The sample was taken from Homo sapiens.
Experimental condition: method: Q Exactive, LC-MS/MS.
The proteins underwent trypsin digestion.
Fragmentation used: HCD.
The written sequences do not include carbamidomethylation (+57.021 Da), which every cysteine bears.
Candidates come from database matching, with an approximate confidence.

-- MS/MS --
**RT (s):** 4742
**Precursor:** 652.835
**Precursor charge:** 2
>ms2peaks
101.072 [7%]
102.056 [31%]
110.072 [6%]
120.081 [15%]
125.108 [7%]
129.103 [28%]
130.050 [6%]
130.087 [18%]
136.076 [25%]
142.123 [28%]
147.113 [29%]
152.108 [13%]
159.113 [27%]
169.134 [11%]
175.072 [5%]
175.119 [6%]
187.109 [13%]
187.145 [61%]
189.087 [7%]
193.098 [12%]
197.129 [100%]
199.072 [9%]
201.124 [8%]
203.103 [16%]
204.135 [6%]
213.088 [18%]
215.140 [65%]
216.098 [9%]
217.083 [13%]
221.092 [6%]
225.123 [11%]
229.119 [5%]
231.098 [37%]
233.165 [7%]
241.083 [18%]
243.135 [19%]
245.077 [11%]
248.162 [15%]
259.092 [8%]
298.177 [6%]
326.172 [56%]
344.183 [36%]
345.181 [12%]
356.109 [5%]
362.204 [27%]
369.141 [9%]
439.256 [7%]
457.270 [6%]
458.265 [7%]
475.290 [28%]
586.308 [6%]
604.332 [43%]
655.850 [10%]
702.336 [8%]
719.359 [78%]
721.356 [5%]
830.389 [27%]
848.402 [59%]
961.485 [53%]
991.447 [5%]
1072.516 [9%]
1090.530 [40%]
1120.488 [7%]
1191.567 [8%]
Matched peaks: 147.113 y1 +K; 248.162 y2 +T; 362.204 y3 +N; 475.290 y4 +L; 604.332 y5 +E; 719.359 y6 +N(deam); 848.402 y7 +E; 961.485 y8 +L; 1090.530 y9 +E; 1191.567 y10 +T; 215.140 b2 +LT; 344.183 b3 +E; 457.270 b4 +L; 586.308 b5 +E; 129.103 y1-H2O; 130.087 y1-NH3; 345.181 y3-NH3; 458.265 y4-NH3; 702.336 y6-NH3; 1072.516 y9-H2O; 197.129 b2-H2O; 326.172 b3-H2O; 439.256 b4-H2O; 187.145 a2; 203.103 internal TE-CO; 213.088 internal TE-H2O; 216.098 internal NT; 217.083 internal EN(deam)-CO; 225.123 internal EL-H2O; 231.098 internal TE; 243.135 internal EL; 245.077 internal EN(deam); 102.056 Imm-E
Peptide candidates:
1. LTELEN(deam)ELNTK [0.99]
Modifications: deamidation on N6
Molecular formula: C55H93N13O23
Matched intensity: 75%
From protein: Afadin (AFDN, P55196)
Location: 1814-1824
Protein's organism: Homo sapiens
Observed mass: 1303.655 Da
Order not shown by the fragments: none